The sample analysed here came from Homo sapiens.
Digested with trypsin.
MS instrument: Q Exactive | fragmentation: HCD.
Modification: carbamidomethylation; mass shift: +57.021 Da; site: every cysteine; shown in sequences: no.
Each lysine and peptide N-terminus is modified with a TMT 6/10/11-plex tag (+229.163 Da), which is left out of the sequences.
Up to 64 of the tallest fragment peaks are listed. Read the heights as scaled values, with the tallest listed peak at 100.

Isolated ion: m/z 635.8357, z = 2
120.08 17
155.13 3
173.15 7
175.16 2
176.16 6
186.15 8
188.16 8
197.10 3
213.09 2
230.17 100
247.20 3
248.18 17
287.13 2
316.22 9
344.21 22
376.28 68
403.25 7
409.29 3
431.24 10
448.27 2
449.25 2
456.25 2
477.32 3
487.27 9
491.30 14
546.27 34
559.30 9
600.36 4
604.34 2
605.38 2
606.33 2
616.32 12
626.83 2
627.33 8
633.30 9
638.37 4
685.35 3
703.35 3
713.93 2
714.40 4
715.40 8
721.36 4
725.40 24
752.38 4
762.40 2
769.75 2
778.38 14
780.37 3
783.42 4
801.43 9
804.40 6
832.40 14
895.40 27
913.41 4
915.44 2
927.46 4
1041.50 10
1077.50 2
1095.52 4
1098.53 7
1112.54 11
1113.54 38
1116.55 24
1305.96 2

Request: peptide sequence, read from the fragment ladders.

Precursor m/z 635.8357 at 2+ works out to 1269.657 Da neutral mass.

We read the y series from the C-terminus, starting from water plus a proton (19.018):
y1 376.28: +357.26 = K(+229.16)
y2 491.30: +115.02 = D
y3 638.37: +147.07 = F
y4 725.40: +87.03 = S
y6 927.46: +202.06 = a gap that could be A + M, or D + S
Gap from the last y ion to MH+: 343.20 = N with the terminal +229.16

The b ladder begins at 1.007 (a proton) and is read from the N-terminus:
b1 344.21: +343.20 = N with the terminal +229.16
b2 431.24: +87.03 = S
b3 546.27: +115.03 = D
b4 633.30: +87.03 = S
b5 780.37: +147.07 = F
b6 895.40: +115.03 = D
Mass difference, last b ion to MH+ minus H2O: 357.25 = K(+229.16)

Spectrum assigned to NSDSFDK (calc. 1269.661 Da).

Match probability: 0.99
Fragment assignments:
  230.17 tag ion
  376.28 y1
  546.27 b3
  895.40 b6
  725.40 y4
  344.21 b1
  120.08 imm(F)
  491.30 y2
  431.24 b2
  316.22 a1
  633.30 b4
  627.33 p-NH3^2
  403.25 a2
  752.38 a5
  638.37 y3
  927.46 y6
  780.37 b5
  626.83 p-H2O^2
Probably co-isolated: QEINSHVEMQTK [z=3] - y2 477.32, b2 487.27, b3 600.36, y3 605.38, b4 714.40, b5 801.43